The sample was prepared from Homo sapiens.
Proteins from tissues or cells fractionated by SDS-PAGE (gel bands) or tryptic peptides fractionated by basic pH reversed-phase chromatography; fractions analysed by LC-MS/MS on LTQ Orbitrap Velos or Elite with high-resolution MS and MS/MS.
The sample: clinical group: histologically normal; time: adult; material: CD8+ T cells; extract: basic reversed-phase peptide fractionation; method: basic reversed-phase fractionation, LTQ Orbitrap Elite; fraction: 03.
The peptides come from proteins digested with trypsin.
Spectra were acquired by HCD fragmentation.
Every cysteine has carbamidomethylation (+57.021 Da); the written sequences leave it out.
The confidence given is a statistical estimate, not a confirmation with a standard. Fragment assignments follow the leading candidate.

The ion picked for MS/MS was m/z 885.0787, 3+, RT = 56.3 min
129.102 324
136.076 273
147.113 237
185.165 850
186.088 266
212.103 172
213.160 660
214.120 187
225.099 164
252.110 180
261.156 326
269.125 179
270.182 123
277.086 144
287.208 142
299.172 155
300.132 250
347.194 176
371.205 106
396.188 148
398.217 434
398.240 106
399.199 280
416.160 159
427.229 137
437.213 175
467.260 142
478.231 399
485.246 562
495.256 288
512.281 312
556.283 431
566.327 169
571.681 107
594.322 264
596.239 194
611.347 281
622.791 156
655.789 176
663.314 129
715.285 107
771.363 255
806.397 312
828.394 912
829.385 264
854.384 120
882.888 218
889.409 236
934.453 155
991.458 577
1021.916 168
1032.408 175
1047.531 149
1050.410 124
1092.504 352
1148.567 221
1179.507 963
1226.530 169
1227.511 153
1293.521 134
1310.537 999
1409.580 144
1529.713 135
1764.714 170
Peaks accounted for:
147.11  y1
261.16  y2
398.22  y3
485.25  y4
556.28  y5
771.36  y7
828.39  y8
991.46  y9
1092.50  y10
655.79  y12^2
854.38  y16^2
882.89  y17^2
213.16  b2
270.18  b3
398.24  b4
512.28  b5
611.35  b6
889.41  b8
129.10  y1-18
495.26  b5-17
594.32  b6-17
185.17  a2
186.09  int. GQ
212.10  int. PN
214.12  int. NV
225.10  int. SH
252.11  int. HN
269.13  int. GPN
299.17  int. LGQ
300.13  int. GQN
399.20  int. GQNV
416.16  int. M(ox)GPN
136.08  imm. Y
Matches:
#1 VLGQNVMM(ox)GPNSVMSTYGSQASHNK, probability 55%
#2 VLGQNVM(ox)MGPNSVMSTYGSQASHNK, probability 40%
Protein: Forkhead box protein O1 (FOXO1, Q12778); Location: 491-515; Measured neutral mass: 2652.214 Da